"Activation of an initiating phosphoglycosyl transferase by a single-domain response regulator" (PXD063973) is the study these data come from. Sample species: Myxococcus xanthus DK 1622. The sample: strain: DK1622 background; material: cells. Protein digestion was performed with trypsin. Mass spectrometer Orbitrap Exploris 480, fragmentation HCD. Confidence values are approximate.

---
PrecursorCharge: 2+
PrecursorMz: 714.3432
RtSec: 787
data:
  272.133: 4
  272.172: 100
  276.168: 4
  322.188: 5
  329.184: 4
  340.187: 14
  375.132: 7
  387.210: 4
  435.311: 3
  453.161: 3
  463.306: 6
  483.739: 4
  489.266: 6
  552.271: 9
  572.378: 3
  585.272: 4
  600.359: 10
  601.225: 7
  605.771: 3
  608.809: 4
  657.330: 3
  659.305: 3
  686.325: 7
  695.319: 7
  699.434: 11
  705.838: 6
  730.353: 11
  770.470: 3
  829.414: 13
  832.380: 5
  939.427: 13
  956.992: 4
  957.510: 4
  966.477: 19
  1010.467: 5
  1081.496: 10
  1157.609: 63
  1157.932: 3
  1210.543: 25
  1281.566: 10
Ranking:
1. IFYRDEDAAEAK (fairly high, 85%)
Chemical formula: C63H94N16O22
Matched intensity: 19%
Bonds covered: 5 of 11
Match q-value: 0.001
Species: Myxococcus xanthus
Neutral mass: 1426.672 Da
Termini: one end was not made by the enzyme
Annotated peaks: 489.27: y5 | 939.43: b7 | 1010.47: b8 | 1081.50: b9 | 1210.54: b10 | 605.77: b10²⁺ | 1281.57: b11 | 329.18: y3-H2O | 705.84: parent-NH3²⁺